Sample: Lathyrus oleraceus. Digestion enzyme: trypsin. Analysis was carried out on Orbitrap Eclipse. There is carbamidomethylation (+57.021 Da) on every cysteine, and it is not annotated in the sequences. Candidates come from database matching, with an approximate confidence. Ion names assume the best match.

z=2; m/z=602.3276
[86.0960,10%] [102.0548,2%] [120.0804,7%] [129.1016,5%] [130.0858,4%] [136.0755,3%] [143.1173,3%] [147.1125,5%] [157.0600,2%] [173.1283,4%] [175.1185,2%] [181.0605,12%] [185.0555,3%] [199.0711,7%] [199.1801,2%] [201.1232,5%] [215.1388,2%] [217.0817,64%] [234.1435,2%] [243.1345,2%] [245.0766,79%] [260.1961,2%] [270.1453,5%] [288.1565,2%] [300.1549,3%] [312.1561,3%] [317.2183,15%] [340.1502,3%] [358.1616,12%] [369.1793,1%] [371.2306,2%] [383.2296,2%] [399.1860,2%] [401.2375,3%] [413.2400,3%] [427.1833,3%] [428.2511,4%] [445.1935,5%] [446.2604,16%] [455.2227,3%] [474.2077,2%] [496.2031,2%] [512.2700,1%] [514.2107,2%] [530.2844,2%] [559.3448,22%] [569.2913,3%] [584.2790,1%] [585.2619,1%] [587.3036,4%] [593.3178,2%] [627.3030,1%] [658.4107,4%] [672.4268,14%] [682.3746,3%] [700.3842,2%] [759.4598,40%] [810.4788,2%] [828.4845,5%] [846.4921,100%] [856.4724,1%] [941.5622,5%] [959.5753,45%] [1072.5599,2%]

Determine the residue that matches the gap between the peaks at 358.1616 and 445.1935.
The step is 87.0319; serine (S) has residue mass 87.0320 and matches it.

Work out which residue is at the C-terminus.
Lysine, i.e. K.

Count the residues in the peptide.
11 amino acid residues.

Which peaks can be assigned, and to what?
147.1125: y1
260.1961: y2
317.2183: y3
446.2604: y4
559.3448: y5
672.4268: y6
759.4598: y7
846.4921: y8
959.5753: y9
245.0766: b2
358.1616: b3
445.1935: b4
129.1016: y1-H2O
130.0858: y1-NH3
428.2511: y4-H2O
371.2306: y7-H2O^2
828.4845: y8-H2O
941.5622: y9-H2O
340.1502: b3-H2O
427.1833: b4-H2O
514.2107: b5-H2O
627.3030: b6-H2O
217.0817: a2
593.3178: precursor-H2O^2
173.1283: int LS-CO
201.1232: int LS
215.1388: int EL-CO
243.1345: int EL
270.1453: int LSS-H2O
288.1565: int LSS
300.1549: int IEG
401.2375: int LSSI
413.2400: int IIEG
86.0960: imm L/I
102.0548: imm E

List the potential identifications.
DELSSIIEGLK
Confidence in the match: 99%

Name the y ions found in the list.
y1, y2, y3, y4, y5, y6, y7, y8 and y9.